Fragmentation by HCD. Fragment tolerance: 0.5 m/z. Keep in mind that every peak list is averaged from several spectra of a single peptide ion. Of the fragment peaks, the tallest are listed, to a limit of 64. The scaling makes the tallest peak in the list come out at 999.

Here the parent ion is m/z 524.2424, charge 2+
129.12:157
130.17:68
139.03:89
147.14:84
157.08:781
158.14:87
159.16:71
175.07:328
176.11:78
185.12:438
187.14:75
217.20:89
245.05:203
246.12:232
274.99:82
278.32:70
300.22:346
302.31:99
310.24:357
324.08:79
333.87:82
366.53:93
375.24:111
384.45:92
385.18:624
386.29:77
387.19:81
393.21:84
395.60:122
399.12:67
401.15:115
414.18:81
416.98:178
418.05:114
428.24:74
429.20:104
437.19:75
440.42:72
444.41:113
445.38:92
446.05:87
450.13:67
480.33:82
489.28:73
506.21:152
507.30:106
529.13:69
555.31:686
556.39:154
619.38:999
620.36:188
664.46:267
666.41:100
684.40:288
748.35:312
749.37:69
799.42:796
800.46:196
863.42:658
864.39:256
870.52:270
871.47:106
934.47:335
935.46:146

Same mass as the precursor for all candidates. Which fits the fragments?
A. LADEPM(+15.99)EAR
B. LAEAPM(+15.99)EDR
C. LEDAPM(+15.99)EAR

A, that is, LADEPM(+15.99)EAR.

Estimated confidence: high
Peak annotations:
157.08 a2 or y1-H2O
175.07 y1
185.12 b2
246.12 y2
300.22 b3
310.24 y5 2+
375.24 y3
429.20 b4
619.38 y5
620.36 y5 M+1
748.35 y6
749.37 y6 M+1
863.42 y7
864.39 y7 M+1
934.47 y8
935.46 y8 M+1